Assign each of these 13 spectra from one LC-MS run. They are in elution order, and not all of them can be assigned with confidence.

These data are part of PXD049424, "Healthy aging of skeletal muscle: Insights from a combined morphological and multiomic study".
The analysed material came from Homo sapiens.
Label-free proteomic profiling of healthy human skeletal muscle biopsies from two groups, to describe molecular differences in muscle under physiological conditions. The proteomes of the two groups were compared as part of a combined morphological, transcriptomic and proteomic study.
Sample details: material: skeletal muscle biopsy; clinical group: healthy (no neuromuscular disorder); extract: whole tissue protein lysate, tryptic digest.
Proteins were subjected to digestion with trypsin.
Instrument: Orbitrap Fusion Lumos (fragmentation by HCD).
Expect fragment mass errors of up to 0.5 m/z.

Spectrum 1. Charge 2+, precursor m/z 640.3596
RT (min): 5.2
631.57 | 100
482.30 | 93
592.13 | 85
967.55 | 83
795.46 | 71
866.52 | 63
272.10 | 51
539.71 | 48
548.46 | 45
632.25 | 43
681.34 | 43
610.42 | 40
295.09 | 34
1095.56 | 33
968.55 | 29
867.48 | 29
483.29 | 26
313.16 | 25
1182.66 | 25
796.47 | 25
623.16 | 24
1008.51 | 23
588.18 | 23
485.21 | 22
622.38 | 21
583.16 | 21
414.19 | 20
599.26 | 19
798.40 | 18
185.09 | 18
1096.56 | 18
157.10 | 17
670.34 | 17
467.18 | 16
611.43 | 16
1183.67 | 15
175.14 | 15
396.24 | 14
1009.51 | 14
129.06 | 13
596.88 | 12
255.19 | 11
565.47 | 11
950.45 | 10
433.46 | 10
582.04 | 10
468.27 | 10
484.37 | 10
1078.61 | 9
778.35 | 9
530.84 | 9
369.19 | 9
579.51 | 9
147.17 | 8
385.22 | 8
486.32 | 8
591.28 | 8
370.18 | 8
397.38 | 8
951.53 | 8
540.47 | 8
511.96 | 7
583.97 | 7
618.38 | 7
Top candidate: PSQTANAKPIPR, probability 0.99
Calculated monoisotopic mass: 1278.7044 Da
Precursor error: +0.2 ppm
Bond coverage: 11 of 11
Source protein: Myotilin (MYOT, Q9UBF9)
Peak identities: 157.10 (a_2+ or y_1-H2O+); 175.14 (y_1+); 185.09 (b_2+); 255.19 (y_2-NH3+); 272.10 (y_2+); 295.09 (b_3-H2O+); 313.16 (b_3+); 385.22 (y_3+); 396.24 (b_4-H2O+); 414.19 (b_4+); 467.18 (b_5-H2O+); 482.30 (y_4+); 483.29 (y_4+ isotope); 485.21 (b_5+); 486.32 (b_5+ isotope); 548.46 (y_10++); 592.13 (y_11++); 599.26 (b_6+); 610.42 (y_5+); 611.43 (y_5+ isotope); 631.57 (prec-H2O++); 632.25 (prec-NH3++); 670.34 (b_7+); 681.34 (y_6+); 795.46 (y_7+); 796.47 (y_7+ isotope); 798.40 (b_8+); 866.52 (y_8+); 867.48 (y_8+ isotope); 967.55 (y_9+); 968.55 (y_9+ isotope); 1008.51 (b_10+); 1009.51 (b_10+ isotope); 1078.61 (y_10-NH3+); 1095.56 (y_10+); 1096.56 (y_10+ isotope); 1182.66 (y_11+); 1183.67 (y_11+ isotope)

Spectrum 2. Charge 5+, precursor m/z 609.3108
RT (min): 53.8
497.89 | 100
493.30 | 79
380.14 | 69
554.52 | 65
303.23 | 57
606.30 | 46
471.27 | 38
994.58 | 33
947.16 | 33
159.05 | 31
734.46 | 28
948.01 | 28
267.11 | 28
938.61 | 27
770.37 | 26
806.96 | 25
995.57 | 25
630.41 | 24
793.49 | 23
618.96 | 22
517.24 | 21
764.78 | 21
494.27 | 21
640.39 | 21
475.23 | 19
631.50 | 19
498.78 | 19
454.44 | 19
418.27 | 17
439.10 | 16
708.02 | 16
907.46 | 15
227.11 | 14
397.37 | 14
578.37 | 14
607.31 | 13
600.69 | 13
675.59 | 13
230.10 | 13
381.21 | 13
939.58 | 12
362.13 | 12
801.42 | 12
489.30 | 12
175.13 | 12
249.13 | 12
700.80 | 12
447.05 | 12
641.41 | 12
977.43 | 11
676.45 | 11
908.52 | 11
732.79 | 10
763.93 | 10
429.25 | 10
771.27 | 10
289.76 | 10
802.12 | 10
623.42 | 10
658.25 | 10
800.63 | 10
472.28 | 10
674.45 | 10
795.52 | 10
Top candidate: EHIIIQWTKPESDGGNEISNYLVDKR via the M+1 peak, probability 0.75; or EHIIIQWTKPESDGGN(+0.98)EISNYLVDKR, probability 0.05
Source protein: Titin (TTN, Q8WZ42)
Peak identities (first sequence): 159.05 (immonium W); 175.13 (y_1+); 249.13 (b_2-H2O+); 267.11 (b_2+); 303.23 (y_2+); 380.14 (b_3+); 381.21 (b_3+ isotope); 397.37 (y_6++); 418.27 (y_3+); 454.44 (y_7++); 493.30 (b_4+); 494.27 (b_4+ isotope); 497.89 (y_8++); 517.24 (y_4+); 554.52 (y_9++); 578.37 (a_5+); 606.30 (b_5+); 607.31 (b_5+ isotope); 618.96 (y_10++); 630.41 (y_5+); 732.79 (y_13++); 734.46 (b_6+); 793.49 (y_6+); 907.46 (y_7+); 947.16 (y_17++); 994.58 (y_8+); 995.57 (y_8+ isotope)

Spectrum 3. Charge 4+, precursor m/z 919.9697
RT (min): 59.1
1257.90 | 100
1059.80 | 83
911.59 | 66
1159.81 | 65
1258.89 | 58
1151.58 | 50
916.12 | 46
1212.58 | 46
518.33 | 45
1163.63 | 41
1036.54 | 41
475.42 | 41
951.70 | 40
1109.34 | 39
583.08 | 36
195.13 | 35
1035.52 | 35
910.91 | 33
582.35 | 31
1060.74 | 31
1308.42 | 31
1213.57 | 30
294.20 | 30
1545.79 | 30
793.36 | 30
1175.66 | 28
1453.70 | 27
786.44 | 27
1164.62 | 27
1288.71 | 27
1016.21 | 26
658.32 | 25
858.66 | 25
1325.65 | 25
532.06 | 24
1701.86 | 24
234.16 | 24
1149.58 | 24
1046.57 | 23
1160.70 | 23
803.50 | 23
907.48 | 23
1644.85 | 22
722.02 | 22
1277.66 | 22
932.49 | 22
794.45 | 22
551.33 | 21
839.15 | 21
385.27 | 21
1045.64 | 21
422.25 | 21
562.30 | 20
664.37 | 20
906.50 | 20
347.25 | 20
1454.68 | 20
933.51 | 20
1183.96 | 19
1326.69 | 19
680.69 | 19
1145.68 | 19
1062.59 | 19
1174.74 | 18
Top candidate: KPPVFDQHLTPVTVSEGEYVQLSCHVQGSEPIR, probability 0.99
Calculated monoisotopic mass: 3675.8355 Da
Precursor error: +3.8 ppm
Bond coverage: 18 of 32
Source protein: Titin (TTN, Q8WZ42)
Peak identities: 385.27 (y_3+); 422.25 (b_4+); 475.42 (b_8++); 532.06 (b_9++); 551.33 (b_5-H2O+); 582.35 (b_10++); 658.32 (y_6+); 680.69 (b_12++); 786.44 (y_7+); 858.66 (y_15++); 932.49 (b_8-NH3+); 951.70 (y_17++); 1016.21 (y_18++); 1045.64 (b_9-NH3+); 1059.80 (y_19++); 1062.59 (b_9+); 1109.34 (y_20++); 1151.58 (y_31+++); 1159.81 (y_21++); 1163.63 (b_10+); 1164.62 (b_10+ isotope); 1183.96 (y_32+++); 1212.58 (y_11+); 1213.57 (y_11+ isotope); 1257.90 (y_23++); 1308.42 (y_24++); 1325.65 (y_12+); 1326.69 (y_12+ isotope); 1453.70 (y_13+); 1454.68 (y_13+ isotope); 1545.79 (y_28-H2O++)

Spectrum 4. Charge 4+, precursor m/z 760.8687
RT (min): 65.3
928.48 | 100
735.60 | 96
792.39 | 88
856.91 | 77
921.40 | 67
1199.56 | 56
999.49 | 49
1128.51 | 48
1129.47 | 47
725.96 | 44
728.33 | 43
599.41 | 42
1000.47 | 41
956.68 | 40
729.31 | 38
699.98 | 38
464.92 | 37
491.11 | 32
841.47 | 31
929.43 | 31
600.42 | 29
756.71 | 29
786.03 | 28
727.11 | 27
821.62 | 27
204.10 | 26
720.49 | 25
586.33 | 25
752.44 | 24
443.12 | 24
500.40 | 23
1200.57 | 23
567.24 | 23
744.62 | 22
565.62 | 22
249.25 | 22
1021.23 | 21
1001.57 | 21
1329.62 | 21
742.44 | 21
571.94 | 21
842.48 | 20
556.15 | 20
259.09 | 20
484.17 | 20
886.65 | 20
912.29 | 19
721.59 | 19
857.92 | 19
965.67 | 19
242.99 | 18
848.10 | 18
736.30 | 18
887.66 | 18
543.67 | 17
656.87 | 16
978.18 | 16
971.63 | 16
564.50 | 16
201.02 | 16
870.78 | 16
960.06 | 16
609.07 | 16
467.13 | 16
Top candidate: KQVEQEKSELQ(+0.98)AALEEAEASLEHEEGK, probability 0.85; or KQVEQEKSELQAALEEAEASLEHEEGK via the M+1 peak, probability 0.05
Calculated monoisotopic mass: 3039.4520 Da
Precursor error: -2.1 ppm
Bond coverage: 14 of 26
Source protein: Myosin-1 (MYH1, P12882)
Peak identities (first sequence): 204.10 (y_2+); 464.92 (y_8++); 491.11 (b_13+++); 500.40 (y_9++); 571.94 (y_16+++ or b_15+++); 599.41 (y_5+); 720.49 (y_13-H2O++); 728.33 (y_6+); 736.30 (b_13++); 742.44 (b_6+); 756.71 (prec-H2O++++); 786.03 (y_14++); 792.39 (b_14++); 821.62 (y_15++); 841.47 (y_7+); 842.48 (y_7+ isotope); 848.10 (b_15-H2O++ or y_16-H2O++); 856.91 (y_16++ or b_15++); 921.40 (y_17++ or b_16++); 928.48 (y_8+); 929.43 (y_8+ isotope); 965.67 (b_26+++ or y_26-H2O+++); 971.63 (y_26+++); 978.18 (y_18++); 999.49 (y_9+); 1128.51 (y_10+); 1199.56 (y_11+); 1200.57 (y_11+ isotope)

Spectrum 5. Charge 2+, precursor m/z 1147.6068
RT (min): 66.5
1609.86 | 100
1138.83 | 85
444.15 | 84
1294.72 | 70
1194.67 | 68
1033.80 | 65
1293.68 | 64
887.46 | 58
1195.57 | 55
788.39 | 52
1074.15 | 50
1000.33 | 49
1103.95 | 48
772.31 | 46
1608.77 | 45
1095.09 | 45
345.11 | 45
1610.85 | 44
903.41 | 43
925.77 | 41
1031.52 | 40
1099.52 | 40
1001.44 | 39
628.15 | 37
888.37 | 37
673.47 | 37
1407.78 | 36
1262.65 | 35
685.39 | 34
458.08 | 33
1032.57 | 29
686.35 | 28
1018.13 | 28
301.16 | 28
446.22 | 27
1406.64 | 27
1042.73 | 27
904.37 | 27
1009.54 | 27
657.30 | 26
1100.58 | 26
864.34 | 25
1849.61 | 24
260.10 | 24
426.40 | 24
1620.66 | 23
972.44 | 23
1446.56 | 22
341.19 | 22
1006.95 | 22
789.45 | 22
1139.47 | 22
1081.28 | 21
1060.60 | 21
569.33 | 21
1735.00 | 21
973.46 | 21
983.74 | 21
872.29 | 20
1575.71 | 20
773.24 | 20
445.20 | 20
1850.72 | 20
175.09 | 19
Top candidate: KVTDQISDIVYKDDLNWLK via the M+1 peak, probability 0.98
Calculated monoisotopic mass: 2292.2002 Da
Bond coverage: 13 of 18
Source protein: Nebulin (NEB, P20929)
Peak identities: 260.10 (y_2+); 301.16 (a_3+); 444.15 (b_4+); 445.20 (b_4+ isotope); 446.22 (y_3+); 657.30 (a_6+); 673.47 (y_5+); 685.39 (b_6+); 772.31 (b_7+); 773.24 (b_7+ isotope); 788.39 (y_6+); 789.45 (y_6+ isotope); 887.46 (b_8+); 888.37 (b_8+ isotope); 903.41 (y_7+); 904.37 (y_7+ isotope); 925.77 (y_15++); 1031.52 (y_8+); 1032.57 (y_8+ isotope); 1033.80 (y_17++); 1074.15 (b_18++ or y_18-H2O++); 1099.52 (b_10+); 1100.58 (b_10+ isotope); 1194.67 (y_9+); 1195.57 (y_9+ isotope); 1262.65 (b_11+); 1293.68 (y_10+); 1406.64 (y_11+); 1608.77 (y_13+); 1620.66 (b_14+)

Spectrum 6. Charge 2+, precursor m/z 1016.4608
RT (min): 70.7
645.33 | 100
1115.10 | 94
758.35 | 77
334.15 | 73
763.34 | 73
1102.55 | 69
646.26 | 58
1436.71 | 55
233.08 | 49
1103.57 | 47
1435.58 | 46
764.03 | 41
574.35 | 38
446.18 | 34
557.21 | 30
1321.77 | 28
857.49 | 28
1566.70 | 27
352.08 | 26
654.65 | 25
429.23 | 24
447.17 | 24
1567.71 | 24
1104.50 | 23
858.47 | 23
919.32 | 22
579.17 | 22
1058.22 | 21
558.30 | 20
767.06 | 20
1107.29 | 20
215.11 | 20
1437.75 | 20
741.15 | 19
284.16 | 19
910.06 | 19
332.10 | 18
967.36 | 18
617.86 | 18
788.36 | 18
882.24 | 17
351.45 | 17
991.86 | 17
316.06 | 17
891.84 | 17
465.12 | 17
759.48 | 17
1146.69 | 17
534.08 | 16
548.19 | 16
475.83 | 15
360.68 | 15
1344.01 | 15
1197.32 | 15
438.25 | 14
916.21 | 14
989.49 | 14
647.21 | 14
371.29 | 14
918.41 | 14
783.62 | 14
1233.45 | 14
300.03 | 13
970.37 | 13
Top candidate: YSTLMDSMN(+0.98)MVLAQNNAK, probability 0.35; or YSTLMDSMNMVLAQ(+0.98)NNAK, probability 0.15
Peak identities (first sequence): 233.08 (b_2-H2O+); 332.10 (y_3+); 334.15 (b_3-H2O+); 352.08 (b_3+); 429.23 (y_4-NH3+); 446.18 (y_4+); 465.12 (b_4+); 574.35 (y_5+); 617.86 (y_11++); 645.33 (y_6+); 758.35 (y_7+); 759.48 (y_7+ isotope); 857.49 (y_8+); 1103.57 (y_10+); 1104.50 (y_10+ isotope); 1321.77 (y_12+); 1436.71 (y_13+); 1437.75 (y_13+ isotope); 1567.71 (y_14+)

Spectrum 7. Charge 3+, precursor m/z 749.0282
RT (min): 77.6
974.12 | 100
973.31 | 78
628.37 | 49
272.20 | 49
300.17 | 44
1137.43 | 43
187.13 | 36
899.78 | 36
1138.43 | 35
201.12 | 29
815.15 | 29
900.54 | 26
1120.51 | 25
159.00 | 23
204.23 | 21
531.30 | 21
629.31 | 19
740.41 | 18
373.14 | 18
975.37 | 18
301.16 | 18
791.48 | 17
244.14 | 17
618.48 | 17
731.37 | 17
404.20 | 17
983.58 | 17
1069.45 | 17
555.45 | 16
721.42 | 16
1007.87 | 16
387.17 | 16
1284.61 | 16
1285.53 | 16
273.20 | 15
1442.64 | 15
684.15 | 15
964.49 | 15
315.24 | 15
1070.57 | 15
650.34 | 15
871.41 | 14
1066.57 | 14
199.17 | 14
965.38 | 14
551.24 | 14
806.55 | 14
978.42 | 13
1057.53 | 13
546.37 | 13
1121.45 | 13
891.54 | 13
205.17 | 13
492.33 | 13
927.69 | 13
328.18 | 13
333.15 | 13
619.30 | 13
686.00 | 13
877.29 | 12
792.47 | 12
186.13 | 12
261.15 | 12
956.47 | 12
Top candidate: LWFGLSVDEKEFN(+0.98)QFAEGK, probability 0.50; or LWFGLSVDEKEFNQ(+0.98)FAEGK, probability 0.45
Source protein: Dysferlin (DYSF, O75923)
Peak identities (first sequence): 159.00 (immonium W); 186.13 (y_2-H2O+); 187.13 (y_2-NH3+); 204.23 (y_2+); 272.20 (a_2+); 300.17 (b_2+); 315.24 (y_3-H2O+); 333.15 (y_3+); 387.17 (y_4-NH3+); 404.20 (y_4+); 551.24 (y_5+); 815.15 (y_14++); 871.41 (y_15++); 899.78 (y_16++); 973.31 (y_17++); 1066.57 (y_18++); 1442.64 (y_12+)

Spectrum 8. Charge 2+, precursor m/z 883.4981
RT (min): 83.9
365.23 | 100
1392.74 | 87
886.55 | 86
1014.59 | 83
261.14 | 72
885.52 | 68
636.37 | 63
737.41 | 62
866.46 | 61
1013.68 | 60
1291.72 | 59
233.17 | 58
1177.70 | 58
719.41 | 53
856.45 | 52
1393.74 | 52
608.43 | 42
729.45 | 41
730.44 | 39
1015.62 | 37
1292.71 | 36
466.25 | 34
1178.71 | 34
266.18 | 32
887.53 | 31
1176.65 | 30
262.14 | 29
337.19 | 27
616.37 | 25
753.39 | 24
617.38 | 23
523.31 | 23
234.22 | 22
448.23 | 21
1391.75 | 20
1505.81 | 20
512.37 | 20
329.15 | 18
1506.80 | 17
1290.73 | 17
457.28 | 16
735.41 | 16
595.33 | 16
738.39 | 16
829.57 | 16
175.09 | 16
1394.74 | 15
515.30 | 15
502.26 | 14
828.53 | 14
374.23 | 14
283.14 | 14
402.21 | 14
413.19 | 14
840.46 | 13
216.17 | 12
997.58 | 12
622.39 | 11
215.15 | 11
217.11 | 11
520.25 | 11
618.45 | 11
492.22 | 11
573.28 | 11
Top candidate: FLITNYQ(+0.98)GVLTLNIR, probability 0.65; or FLITN(+0.98)YQGVLTLNIR, probability 0.25
Source protein: Myosin-binding protein C, fast-type (MYBPC2, Q14324)
Peak identities (first sequence): 175.09 (y_1+); 233.17 (a_2+); 261.14 (b_2+); 374.23 (b_3+); 402.21 (y_3+); 457.28 (b_4-H2O+); 515.30 (y_4+); 616.37 (y_5+); 729.45 (y_6+); 735.41 (b_6-NH3+); 753.39 (y_13++); 828.53 (y_7+); 885.52 (y_8+); 997.58 (y_9-NH3+); 1014.59 (y_9+); 1015.62 (y_9+ isotope); 1177.70 (y_10+); 1178.71 (y_10+ isotope); 1291.72 (y_11+); 1292.71 (y_11+ isotope); 1392.74 (y_12+); 1393.74 (y_12+ isotope); 1505.81 (y_13+); 1506.80 (y_13+ isotope)

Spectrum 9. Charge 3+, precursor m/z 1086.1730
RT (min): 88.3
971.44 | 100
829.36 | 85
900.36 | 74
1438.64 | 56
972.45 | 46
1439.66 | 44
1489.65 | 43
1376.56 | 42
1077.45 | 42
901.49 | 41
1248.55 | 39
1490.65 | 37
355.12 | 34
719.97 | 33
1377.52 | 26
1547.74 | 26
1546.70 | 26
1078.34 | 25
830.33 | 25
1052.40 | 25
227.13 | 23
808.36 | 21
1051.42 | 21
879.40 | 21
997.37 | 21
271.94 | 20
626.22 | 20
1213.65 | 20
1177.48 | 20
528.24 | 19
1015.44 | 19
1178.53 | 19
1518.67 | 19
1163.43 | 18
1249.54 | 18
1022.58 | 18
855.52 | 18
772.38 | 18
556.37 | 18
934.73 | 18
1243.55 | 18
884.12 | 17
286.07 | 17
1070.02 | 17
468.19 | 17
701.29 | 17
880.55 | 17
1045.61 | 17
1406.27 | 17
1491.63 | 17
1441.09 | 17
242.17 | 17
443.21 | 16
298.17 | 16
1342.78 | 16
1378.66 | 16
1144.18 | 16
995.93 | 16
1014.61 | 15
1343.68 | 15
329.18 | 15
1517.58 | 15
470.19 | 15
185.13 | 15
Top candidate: DSLGDFIEHYAQLGPSSPEQLAAGAEEGGGPR via the M+1 peak, probability 0.40; or DSLGDFIEHYAQLGPSSPEQ(+0.98)LAAGAEEGGGPR, probability 0.35; or DSLGDFIEHYAQ(+0.98)LGPSSPEQLAAGAEEGGGPR, probability 0.05
Source protein: Transcriptional regulator protein Pur-beta (PURB, Q96QR8)
Peak identities (first sequence): 298.17 (b_3-H2O+); 329.18 (y_3+); 355.12 (b_4-H2O+); 443.21 (y_5+); 470.19 (b_5-H2O+); 701.29 (y_7+); 719.97 (y_15++); 772.38 (y_8+); 829.36 (y_9+); 830.33 (y_9+ isotope); 855.52 (y_18++); 884.12 (y_19++); 900.36 (y_10+); 901.49 (y_10+ isotope); 971.44 (y_11+); 972.45 (y_11+ isotope); 1022.58 (b_19++); 1077.45 (b_20-H2O++); 1177.48 (b_10+); 1248.55 (b_11+); 1249.54 (b_11+ isotope); 1342.78 (b_26++); 1376.56 (b_12+); 1377.52 (b_12+ isotope); 1438.64 (y_15+); 1439.66 (y_15+ isotope); 1489.65 (b_13+); 1490.65 (b_13+ isotope); 1546.70 (b_14+); 1547.74 (b_14+ isotope)

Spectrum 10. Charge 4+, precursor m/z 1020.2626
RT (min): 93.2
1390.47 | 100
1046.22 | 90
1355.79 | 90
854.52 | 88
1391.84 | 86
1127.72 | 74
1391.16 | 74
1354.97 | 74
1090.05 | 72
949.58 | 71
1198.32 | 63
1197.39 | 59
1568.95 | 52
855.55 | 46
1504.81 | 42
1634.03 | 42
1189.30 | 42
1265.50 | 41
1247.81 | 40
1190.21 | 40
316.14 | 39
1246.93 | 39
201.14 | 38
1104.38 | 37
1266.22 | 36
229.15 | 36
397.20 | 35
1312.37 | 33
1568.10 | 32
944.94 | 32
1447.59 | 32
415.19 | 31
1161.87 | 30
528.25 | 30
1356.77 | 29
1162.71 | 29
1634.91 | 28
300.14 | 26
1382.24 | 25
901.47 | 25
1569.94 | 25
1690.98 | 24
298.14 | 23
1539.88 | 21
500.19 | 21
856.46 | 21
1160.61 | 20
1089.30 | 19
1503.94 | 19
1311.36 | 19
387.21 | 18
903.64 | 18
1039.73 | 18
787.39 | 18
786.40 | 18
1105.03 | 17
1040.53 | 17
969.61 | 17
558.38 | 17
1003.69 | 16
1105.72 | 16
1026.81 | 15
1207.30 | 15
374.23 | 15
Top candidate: LGIPMSVLMGANIASEVADEKFCETTIGCKDPAQGQLLK, probability 0.99
Calculated monoisotopic mass: 4077.0295 Da
Precursor error: -2.0 ppm
Bond coverage: 17 of 38
Source protein: Glycerol-3-phosphate dehydrogenase [NAD(+)], cytoplasmic (GPD1, P21695)
Peak identities: 300.14 (b_6++); 558.38 (y_5+); 854.52 (y_8+); 855.55 (y_8+ isotope); 969.61 (y_9+); 1003.69 (y_28+++); 1046.22 (y_30+++); 1090.05 (y_31+++); 1105.03 (y_20++); 1127.72 (y_32+++); 1160.61 (y_33+++); 1189.30 (b_23++); 1198.32 (y_22++); 1247.81 (y_23++); 1312.37 (y_24++); 1354.97 (b_26++); 1355.79 (y_25++); 1382.24 (y_26-H2O++); 1391.16 (y_26++); 1447.59 (y_27++); 1504.81 (y_28++); 1568.95 (y_30++); 1690.98 (y_32++)

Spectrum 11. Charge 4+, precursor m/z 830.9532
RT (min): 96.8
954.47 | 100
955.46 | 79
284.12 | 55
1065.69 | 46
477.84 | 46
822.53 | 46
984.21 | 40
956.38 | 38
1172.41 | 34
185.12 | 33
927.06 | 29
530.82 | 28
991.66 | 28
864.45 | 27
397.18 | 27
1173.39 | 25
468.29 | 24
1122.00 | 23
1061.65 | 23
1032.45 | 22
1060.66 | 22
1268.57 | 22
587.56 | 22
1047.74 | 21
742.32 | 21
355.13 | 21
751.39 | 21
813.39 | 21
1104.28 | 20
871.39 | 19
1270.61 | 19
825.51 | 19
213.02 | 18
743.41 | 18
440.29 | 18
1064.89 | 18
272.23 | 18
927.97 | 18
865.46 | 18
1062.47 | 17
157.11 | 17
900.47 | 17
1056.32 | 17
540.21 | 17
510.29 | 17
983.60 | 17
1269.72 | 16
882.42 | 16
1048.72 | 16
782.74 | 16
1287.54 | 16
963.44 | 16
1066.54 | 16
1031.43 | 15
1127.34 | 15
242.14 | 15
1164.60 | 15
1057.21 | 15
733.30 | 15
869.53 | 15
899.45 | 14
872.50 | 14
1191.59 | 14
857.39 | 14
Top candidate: LPSGLPVSLLTLYLDNNKISNIPDEYFKR via the M+1 peak, probability 0.50; or LPSGLPVSLLTLYLDNN(+0.98)KISNIPDEYFKR, probability 0.15; or LPSGLPVSLLTLYLDN(+0.98)NKISNIPDEYFKR, probability 0.10; or LPSGLPVSLLTLYLDNNKISN(+0.98)IPDEYFKR, probability 0.05
Source protein: Lumican (LUM, P51884)
Peak identities (first sequence): 355.13 (b_4+); 440.29 (a_5+); 468.29 (b_5+); 477.84 (y_7++); 733.30 (b_8-H2O+); 742.32 (y_5+); 751.39 (b_8+); 857.39 (y_6+); 864.45 (b_9+); 865.46 (b_9+ isotope); 869.53 (y_14++); 927.06 (y_15++); 954.47 (y_7+); 983.60 (y_16++); 1064.89 (y_17++); 1122.00 (y_18++); 1127.34 (b_21++); 1172.41 (y_19++); 1191.59 (b_12+); 1268.57 (y_10+); 1269.72 (y_10+ isotope)

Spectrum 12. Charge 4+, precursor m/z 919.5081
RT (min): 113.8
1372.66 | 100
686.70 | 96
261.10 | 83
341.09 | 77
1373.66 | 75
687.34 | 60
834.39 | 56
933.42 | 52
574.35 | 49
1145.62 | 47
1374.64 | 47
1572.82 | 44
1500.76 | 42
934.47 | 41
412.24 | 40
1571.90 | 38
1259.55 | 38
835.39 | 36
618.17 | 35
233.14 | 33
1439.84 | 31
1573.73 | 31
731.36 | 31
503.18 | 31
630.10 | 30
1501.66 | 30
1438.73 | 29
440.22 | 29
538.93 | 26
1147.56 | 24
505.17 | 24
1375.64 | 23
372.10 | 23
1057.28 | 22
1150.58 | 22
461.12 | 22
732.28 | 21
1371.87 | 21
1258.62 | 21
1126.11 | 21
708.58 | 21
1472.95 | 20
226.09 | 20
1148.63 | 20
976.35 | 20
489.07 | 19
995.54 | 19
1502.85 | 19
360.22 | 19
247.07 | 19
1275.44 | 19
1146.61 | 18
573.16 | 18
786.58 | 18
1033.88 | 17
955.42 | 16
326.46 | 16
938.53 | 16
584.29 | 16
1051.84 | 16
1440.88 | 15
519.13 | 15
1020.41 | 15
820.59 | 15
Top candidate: LFVEEIPVEIIRPPQDILEAPGADVVFLAELNK via the M+1 peak, probability 0.65; or LFVEEIPVEIIR(+0.98)PPQDILEAPGADVVFLAELNK, probability 0.15; or LFVEEIPVEIIRPPQ(+0.98)DILEAPGADVVFLAELNK, probability 0.05
Source protein: Titin (TTN, Q8WZ42)
Peak identities (first sequence): 233.14 (a_2+); 261.10 (y_2+ or b_2+); 360.22 (b_3+); 489.07 (b_4+); 503.18 (y_4+); 574.35 (y_5+); 618.17 (b_5+); 687.34 (y_6+); 731.36 (b_6+); 834.39 (y_7+); 835.39 (y_7+ isotope); 933.42 (y_8+); 938.53 (b_16++); 995.54 (b_17++); 1051.84 (b_18++); 1147.56 (y_10+); 1148.63 (y_10+ isotope); 1258.62 (y_12-NH3+); 1372.66 (y_13+); 1373.66 (y_13+ isotope); 1438.73 (b_12+); 1439.84 (b_12+ isotope); 1572.82 (y_15+); 1573.73 (y_15+ isotope)

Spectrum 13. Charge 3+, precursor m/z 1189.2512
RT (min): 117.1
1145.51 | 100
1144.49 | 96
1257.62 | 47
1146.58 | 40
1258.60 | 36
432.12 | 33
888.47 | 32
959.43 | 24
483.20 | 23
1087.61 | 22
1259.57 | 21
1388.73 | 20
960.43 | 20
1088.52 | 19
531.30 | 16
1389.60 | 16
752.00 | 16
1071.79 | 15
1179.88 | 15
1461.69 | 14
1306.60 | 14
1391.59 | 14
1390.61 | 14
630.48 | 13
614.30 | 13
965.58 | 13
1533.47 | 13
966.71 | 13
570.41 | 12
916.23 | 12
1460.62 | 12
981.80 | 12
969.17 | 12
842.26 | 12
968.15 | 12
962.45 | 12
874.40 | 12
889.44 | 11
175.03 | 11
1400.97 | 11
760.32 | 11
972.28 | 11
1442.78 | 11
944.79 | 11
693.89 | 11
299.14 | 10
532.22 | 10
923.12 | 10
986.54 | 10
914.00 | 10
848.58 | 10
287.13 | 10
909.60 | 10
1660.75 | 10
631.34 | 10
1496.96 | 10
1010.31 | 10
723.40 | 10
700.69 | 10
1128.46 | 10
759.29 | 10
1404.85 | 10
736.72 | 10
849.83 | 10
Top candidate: ASGATILSTLANLEGEETFEAAMLGQ(+0.98)AEEVVQER, probability 0.80; or ASGATILSTLANLEGEETFEAAMLGQAEEVVQER via the M+1 peak, probability 0.05
Source protein: T-complex protein 1 subunit alpha (TCP1, P17987)
Peak identities (first sequence): 175.03 (y_1+); 287.13 (b_4+); 432.12 (y_3+); 483.20 (b_6-H2O+); 531.30 (y_4+); 614.30 (b_7+); 630.48 (y_5+); 759.29 (y_6+); 888.47 (y_7+); 889.44 (y_7+ isotope); 959.43 (y_8+); 986.54 (b_11+); 1088.52 (y_9+); 1128.46 (y_10-NH3+); 1145.51 (y_10+); 1146.58 (y_10+ isotope); 1258.60 (y_11+); 1259.57 (y_11+ isotope); 1389.60 (y_12+); 1390.61 (y_12+ isotope); 1460.62 (y_13+); 1533.47 (y_28++); 1660.75 (y_15+)